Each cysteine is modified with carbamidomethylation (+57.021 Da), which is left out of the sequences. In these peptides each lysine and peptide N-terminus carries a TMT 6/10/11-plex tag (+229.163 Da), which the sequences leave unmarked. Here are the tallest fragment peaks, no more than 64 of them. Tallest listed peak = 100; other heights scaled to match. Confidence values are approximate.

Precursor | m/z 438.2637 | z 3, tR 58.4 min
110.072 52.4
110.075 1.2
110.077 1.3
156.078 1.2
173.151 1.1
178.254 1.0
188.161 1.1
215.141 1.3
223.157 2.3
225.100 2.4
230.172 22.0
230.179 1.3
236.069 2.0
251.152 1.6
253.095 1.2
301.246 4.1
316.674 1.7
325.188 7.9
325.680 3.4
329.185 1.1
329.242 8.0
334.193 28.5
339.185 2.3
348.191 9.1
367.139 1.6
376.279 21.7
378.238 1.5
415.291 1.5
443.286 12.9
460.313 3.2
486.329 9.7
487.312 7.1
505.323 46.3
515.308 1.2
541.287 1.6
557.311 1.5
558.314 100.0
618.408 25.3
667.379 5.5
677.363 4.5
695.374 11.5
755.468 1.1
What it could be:
1. VNDHLEK | firm, 99%
Modified residues: only the fixed ones
Molecular formula: C52[13C]8H99N13[15N]2O17
Calculated mass: 1311.7552 Da
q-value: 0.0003
From protein: Prepilin-type N-terminal cleavage/methylation domain-containing protein (Dhaf_3552, B8FQA9)
Observed mass: 1311.769 Da
Fragment matches:
- y1, 376.279
- y2, 505.323
- y3, 618.408
- y4, 755.468
- y4++, 378.238
- b1, 329.242
- b2, 443.286
- b3, 558.314
- b4, 695.374
- b4++, 348.191
- y2-H2O, 487.312
- b3-NH3, 541.287
- b4-H2O, 677.363
- b4-H2O++, 339.185
- a1, 301.246
- a2, 415.291
- a4, 667.379
- internal HL-CO, 223.157
- internal DH-CO, 225.100
- internal HL, 251.152
- internal DH, 253.095
- internal NDH, 367.139
- imm. H, 110.072
- intact tag, 230.172

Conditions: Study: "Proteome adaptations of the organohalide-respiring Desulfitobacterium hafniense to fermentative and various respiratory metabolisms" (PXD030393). Taxonomy: Desulfitobacterium hafniense DCB-2. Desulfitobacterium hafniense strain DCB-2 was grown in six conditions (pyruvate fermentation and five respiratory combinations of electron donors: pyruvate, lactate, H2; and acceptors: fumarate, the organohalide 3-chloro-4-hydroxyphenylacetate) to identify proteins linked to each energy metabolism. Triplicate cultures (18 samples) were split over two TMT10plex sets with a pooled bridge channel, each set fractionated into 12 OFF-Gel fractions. Sample conditions: strain: DCB-2; material: cells; extract: OFF-Gel peptide fraction; fraction: 05. enzyme=trypsin. Spectra from Orbitrap Fusion Lumos, fragmentation method HCD.